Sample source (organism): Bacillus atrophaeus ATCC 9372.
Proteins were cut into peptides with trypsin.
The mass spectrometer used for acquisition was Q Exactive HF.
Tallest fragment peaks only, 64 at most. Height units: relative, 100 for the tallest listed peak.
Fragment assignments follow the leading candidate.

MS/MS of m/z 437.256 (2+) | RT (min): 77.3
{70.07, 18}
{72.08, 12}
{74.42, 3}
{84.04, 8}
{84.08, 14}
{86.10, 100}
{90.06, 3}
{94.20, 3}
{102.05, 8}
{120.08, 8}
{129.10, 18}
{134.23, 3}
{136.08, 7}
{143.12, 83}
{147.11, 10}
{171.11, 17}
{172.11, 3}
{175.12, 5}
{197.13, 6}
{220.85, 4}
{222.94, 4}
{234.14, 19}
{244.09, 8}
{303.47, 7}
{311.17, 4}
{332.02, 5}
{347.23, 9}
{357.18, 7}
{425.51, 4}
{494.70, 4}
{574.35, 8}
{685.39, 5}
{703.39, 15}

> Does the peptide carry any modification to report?
No, none to report.

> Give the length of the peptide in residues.
Residues: 8.

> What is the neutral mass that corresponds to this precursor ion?
872.497 Da, where the mass equals 2 times (m/z − 1.00728).

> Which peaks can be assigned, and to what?
147.11 → y1+
234.14 → y2+
347.23 → y3+
574.35 → y5+
703.39 → y6+
171.11 → b2+
129.10 → y1-H2O+
685.39 → y6-H2O+
143.12 → a2+
244.09 → int EN
357.18 → int LEN
84.04 → immonium E-H2O
84.08 → immonium K-NH3
86.10 → immonium L/I
102.05 → immonium E
172.11 → b2+ iso1

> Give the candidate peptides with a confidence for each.
GLENLLSK, probability 0.99

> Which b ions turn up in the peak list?
b2.

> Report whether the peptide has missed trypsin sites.
No.

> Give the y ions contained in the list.
y1, y2, y3, y5 and y6.

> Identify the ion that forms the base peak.
That's immonium L/I at m/z 86.10, in other words the immonium ion of leucine or isoleucine.